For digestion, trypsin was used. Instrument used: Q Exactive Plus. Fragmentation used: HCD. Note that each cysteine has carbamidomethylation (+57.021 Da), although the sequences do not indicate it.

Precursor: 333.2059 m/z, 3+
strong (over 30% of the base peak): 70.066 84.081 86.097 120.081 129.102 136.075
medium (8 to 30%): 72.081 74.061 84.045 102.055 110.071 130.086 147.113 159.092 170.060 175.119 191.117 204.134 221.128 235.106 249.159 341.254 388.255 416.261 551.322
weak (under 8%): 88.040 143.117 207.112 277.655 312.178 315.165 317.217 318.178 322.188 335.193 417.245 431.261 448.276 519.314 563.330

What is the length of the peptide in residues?
9 amino acid residues.

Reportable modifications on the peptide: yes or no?
No, nothing to report.

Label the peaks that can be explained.
147.113 (y_1) | 74.061 (y_1(2+)) | 204.134 (y_2) | 318.178 (y_3) | 431.261 (y_4) | 341.254 (b_3) | 129.102 (y_1-H2O) | 130.086 (y_1-NH3) | 417.245 (b_8-H2O(2+)) | 70.066 (Imm-P) | 72.081 (Imm-V) | 84.045 (Imm-E-H2O) | 84.081 (Imm-K-NH3) | 86.097 (Imm-L/I) | 102.055 (Imm-E)

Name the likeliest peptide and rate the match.
KVIPELNGK
Certainty: 98%

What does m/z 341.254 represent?
m/z 341.254 corresponds to b_3, i.e. the first 3 residues (KVI), charge 1+.

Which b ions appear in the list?
b3.

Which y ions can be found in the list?
y1, y2, y3 and y4.